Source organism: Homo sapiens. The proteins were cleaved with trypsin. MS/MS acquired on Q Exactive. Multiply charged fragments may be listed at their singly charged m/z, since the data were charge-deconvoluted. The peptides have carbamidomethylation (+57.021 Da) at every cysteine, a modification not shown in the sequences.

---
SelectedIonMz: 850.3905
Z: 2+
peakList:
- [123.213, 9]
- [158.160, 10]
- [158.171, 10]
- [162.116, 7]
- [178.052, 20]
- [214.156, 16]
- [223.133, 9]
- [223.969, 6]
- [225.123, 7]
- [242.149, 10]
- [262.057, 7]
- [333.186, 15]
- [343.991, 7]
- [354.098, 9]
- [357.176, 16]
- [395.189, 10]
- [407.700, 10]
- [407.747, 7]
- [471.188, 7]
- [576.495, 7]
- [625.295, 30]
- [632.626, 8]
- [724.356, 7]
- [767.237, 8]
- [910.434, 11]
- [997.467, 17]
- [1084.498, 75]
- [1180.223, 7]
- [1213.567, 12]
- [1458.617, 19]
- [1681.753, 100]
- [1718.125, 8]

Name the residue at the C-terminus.
R, that is, arginine.

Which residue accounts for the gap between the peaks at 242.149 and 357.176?
The gap comes to 115.027. The residue that fits is aspartate (D), residue mass 115.027.

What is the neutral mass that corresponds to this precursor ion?
From (m/z − 1.00728) × 2 we get 1698.766 Da.

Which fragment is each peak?
333.19: y_3 +TGR
625.30: y_5 +YE
724.36: y_6 +V
910.43: y_7 +W
997.47: y_8 +S
1084.50: y_9 +S
1458.62: y_12 +DMQ
242.15: b_2 +QL
357.18: b_3 +D
225.12: b_2-NH3
471.19: b_4-NH3
214.16: a_2

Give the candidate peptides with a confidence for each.
1. QLDMQSSWVYETGR: 0.99

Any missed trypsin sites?
Missed sites: 0.

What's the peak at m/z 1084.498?
The peak at m/z 1084.498 belongs to y_9, i.e. the last 9 residues (SSWVYETGR), charge 1+.

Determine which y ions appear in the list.
y3, y5, y6, y7, y8, y9 and y12.